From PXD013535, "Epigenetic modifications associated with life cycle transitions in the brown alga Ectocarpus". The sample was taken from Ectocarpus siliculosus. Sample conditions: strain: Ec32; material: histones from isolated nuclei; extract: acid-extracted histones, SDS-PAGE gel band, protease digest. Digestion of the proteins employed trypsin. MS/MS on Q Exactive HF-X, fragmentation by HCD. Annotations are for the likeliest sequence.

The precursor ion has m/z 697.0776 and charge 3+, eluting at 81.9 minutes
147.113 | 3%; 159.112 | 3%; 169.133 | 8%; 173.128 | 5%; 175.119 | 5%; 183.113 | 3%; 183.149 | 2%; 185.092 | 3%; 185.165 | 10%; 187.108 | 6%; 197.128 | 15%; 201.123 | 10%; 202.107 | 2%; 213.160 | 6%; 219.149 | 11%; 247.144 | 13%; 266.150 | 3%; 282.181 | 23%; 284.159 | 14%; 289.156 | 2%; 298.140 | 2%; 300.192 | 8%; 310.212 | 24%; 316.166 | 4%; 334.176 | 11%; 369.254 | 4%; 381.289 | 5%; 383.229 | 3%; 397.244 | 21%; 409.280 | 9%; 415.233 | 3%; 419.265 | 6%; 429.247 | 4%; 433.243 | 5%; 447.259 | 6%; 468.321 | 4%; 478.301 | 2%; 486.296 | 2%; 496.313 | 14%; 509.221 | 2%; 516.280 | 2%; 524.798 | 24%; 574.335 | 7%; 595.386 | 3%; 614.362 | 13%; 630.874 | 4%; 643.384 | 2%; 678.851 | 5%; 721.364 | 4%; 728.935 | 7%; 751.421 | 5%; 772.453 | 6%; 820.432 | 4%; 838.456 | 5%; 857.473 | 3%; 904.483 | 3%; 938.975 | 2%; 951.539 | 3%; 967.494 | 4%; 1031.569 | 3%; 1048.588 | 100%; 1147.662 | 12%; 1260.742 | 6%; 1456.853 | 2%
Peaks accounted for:
ion	m/z
internal-SV-CO	159.112
internal-PV-CO	169.133
a2	173.128
y1	175.119
b2-H2O	183.113
internal-SP	185.092
internal-VL-CO	185.165
internal-SV	187.108
internal-PV	197.128
b2	201.123
internal-VL	213.160
internal-VF-CO	219.149
internal-VF	247.144
internal-VSP-H2O	266.150
b3-H2O	282.181
internal-VSP	284.159
b3	300.192
internal-PVL	310.212
internal-SVF-H2O	316.166
internal-SVF	334.176
internal-VSPV	383.229
internal-SPVL	397.244
internal-PVLV	409.280
a4	419.265
b4-H2O	429.247
internal-SVFV	433.243
b4	447.259
y10-NH3^2	516.280
y10^2	524.798
y11^2	574.335
y6	614.362
y12^2	630.874
y14^2	728.935
y7	751.421
y15^2	772.453
y8	838.456
y9	951.539
y10-NH3	1031.569
y10	1048.588
y11	1147.662
y12	1260.742
y14	1456.853
Call: LSVFVSPVLVPLSHPIASAR [secure, 99%]
Chemical formula: C98H161N25O25; Calculated mass: 2088.2095 Da; Mass error: +0.7 ppm; From protein: Homoserine dehydrogenase (HSDH, D7FNL8); Protein positions: 332-351; Stretches of unproven order: L1-S2, P7-V8, P15-A19